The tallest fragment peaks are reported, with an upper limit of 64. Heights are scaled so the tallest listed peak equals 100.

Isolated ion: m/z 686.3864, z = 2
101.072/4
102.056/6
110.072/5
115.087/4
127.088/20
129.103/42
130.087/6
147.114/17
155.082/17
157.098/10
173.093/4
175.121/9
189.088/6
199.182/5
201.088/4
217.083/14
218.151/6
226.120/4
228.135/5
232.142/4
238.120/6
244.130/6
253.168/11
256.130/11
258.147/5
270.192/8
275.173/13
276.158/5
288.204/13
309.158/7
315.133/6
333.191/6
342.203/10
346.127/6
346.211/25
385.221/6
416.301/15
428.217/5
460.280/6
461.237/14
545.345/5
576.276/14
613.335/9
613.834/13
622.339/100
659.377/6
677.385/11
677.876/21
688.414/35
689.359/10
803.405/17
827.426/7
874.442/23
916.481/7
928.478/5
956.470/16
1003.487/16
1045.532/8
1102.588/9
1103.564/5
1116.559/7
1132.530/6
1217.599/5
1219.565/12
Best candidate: IRDELAEELRK, 99%
Molecular formula: C58H102N18O20
Monoisotopic mass: 1370.7518 Da
Precursor error: +4.7 ppm
Protein: Dihydroorotate dehydrogenase (quinone), mitochondrial (URA9, Q874I4)
Residues: 420-430
Protein's organism: Candida albicans
Measured neutral mass: 1370.758 Da
Stretches of unproven order: I1-R2, E4-E7, L9-R10
Peak assignments:
101.072/4 unknown
102.056/6 immonium E
110.072/5 unknown
115.087/4 unknown
127.088/20 unknown
129.103/42 y1-H2O
130.087/6 y1-NH3
147.114/17 y1
155.082/17 unknown
157.098/10 unknown
173.093/4 unknown
175.121/9 unknown
189.088/6 unknown
199.182/5 unknown
201.088/4 unknown
217.083/14 unknown
218.151/6 unknown
226.120/4 unknown
228.135/5 unknown
232.142/4 unknown
238.120/6 unknown
244.130/6 unknown
253.168/11 b2-NH3
256.130/11 unknown
258.147/5 unknown
270.192/8 b2
275.173/13 unknown
276.158/5 unknown
288.204/13 unknown
309.158/7 unknown
315.133/6 unknown
333.191/6 unknown
342.203/10 unknown
346.127/6 unknown
346.211/25 unknown
385.221/6 b3
416.301/15 y3
428.217/5 unknown
460.280/6 unknown
461.237/14 unknown
545.345/5 y4
576.276/14 unknown
613.335/9 b10++
613.834/13 b10++ isotope
622.339/100 unknown
659.377/6 unknown
677.385/11 p-H2O++
677.876/21 p-NH3++
688.414/35 unknown
689.359/10 unknown
803.405/17 unknown
827.426/7 b7
874.442/23 unknown
916.481/7 unknown
928.478/5 a8
956.470/16 b8
1003.487/16 unknown
1045.532/8 unknown
1102.588/9 y9
1103.564/5 unknown
1116.559/7 unknown
1132.530/6 unknown
1217.599/5 unknown
1219.565/12 unknown

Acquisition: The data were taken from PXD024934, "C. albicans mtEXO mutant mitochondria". Derived from Candida albicans. Recorded for this sample: material: isolated mitochondria; extract: FASP trypsin digest. The digest was prepared with trypsin. Spectra from LTQ Orbitrap Elite, fragmentation method HCD.